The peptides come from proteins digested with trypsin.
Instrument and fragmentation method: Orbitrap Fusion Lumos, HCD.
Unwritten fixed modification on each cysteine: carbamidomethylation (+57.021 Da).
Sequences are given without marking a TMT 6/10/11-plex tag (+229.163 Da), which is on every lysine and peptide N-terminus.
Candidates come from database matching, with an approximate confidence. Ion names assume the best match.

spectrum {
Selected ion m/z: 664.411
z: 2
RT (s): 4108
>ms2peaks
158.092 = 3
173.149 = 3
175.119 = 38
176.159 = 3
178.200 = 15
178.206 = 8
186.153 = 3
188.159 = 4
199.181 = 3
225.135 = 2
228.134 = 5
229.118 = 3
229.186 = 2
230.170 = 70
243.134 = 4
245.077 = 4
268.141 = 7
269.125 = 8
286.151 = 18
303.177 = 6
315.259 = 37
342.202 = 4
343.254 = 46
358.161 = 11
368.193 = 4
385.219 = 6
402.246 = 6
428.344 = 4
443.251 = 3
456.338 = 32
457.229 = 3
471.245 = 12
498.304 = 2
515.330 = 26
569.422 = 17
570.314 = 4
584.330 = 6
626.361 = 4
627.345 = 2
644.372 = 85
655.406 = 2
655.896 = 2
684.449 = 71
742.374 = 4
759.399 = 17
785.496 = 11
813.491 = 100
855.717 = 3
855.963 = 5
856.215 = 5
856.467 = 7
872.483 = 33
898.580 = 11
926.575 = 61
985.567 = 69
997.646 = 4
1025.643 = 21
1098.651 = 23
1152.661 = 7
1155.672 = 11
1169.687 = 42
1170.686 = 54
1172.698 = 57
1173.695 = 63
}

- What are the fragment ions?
  y(1) +R	175.119
y(2) +Q	303.177
y(3) +V	402.246
y(4) +L	515.330
y(5) +E	644.372
y(6) +D	759.399
y(7) +L	872.483
y(8) +I	985.567
b(1) +I	343.254
b(2) +I	456.338
b(3) +L	569.422
b(4) +D	684.449
b(5) +E	813.491
b(6) +L	926.575
b(7) +V	1025.643
y(1)-NH3	158.092
y(2)-NH3	286.151
y(3)-NH3	385.219
y(4)-NH3	498.304
y(5)-H2O	626.361
y(5)-NH3	627.345
y(6)-NH3	742.374
a(1)	315.259
a(2)	428.344
a(5)	785.496
a(6)	898.580
a(7)	997.646
prec-H2O++	655.406
prec-NH3++	655.896
int. VQ	228.134
int. LD	229.118
int. EL	243.134
int. DE	245.077
int. ILD	342.202
int. LDE	358.161
int. DELV	457.229
int. ILDE	471.245
intact tag	230.170

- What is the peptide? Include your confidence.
  IILDELVQR
How sure: confident

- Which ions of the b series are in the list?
  b1, b2, b3, b4, b5, b6 and b7.

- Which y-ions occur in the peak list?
  y1, y2, y3, y4, y5, y6, y7 and y8.

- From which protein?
  UDP-glucuronosyltransferase 2B17 (Ugt2b17, P17717), residues 41 to 49; the same sequence is also encoded elsewhere (other genes: 5).

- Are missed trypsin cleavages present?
  Count: 0.